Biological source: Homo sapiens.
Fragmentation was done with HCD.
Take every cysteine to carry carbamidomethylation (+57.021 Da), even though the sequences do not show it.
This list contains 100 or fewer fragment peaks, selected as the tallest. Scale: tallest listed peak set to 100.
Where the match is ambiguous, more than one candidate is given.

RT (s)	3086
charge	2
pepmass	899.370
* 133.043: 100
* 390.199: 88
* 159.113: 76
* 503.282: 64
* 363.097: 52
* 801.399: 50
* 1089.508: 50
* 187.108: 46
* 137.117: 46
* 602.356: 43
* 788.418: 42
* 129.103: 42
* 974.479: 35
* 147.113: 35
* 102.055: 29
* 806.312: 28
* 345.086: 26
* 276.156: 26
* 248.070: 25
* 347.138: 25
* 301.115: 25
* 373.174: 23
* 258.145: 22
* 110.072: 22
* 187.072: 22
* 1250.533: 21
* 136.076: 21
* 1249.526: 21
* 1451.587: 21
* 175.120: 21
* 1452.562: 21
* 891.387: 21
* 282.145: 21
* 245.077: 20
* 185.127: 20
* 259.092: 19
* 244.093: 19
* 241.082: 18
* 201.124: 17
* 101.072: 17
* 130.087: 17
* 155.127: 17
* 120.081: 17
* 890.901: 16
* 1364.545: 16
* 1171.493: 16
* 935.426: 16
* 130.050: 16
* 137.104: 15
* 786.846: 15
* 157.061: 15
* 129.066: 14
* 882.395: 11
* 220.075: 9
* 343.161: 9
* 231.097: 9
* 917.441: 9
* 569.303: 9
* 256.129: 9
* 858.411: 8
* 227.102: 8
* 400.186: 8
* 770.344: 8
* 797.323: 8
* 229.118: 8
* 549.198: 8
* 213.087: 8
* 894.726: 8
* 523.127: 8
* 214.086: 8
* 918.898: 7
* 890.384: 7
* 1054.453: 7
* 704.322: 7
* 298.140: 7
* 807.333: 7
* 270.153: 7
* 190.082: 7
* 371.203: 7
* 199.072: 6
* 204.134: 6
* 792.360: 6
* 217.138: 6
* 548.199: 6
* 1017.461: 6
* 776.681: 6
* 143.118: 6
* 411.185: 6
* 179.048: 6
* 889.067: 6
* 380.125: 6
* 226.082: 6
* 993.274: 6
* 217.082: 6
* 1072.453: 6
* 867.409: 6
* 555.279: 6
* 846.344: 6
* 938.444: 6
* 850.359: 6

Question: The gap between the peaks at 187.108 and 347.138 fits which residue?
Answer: Taking the difference yields 160.030, in agreement with cysteine (C) with carbamidomethylation, residue mass 160.031.

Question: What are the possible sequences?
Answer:
* SVCSDCN[Deamidated]GEGEVINEK | 99%

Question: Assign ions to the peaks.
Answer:
- y1, 147.113
- y2, 276.156
- y3, 390.199
- y4, 503.282
- y5, 602.356
- y7, 788.418
- y8, 917.441
- y9, 974.479
- y10, 1089.508
- y11, 1249.526
- y12, 1364.545
- y13, 1451.587
- y14++, 806.312
- b2, 187.108
- b3, 347.138
- b5, 549.198
- y1-H2O, 129.103
- y1-NH3, 130.087
- y2-H2O, 258.145
- y3-NH3, 373.174
- y14-H2O++, 797.323
- b9-NH3, 993.274
- a2, 159.113
- GEG-H2O internal, 226.082
- GEG internal, 244.093
- CSD-H2O internal, 345.086
- CSD internal, 363.097
- CSDC internal, 523.127
- immonium E, 102.055
- immonium C(cam), 133.043
- y11 isotope, 1250.533

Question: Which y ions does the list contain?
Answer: y1, y2, y3, y4, y5, y7, y8, y9, y10, y11, y12, y13 and y14.

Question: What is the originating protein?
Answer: DnaJ homolog subfamily A member 2 (DNAJA2, O60884), residues 184 to 199.

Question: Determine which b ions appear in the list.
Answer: b2, b3 and b5.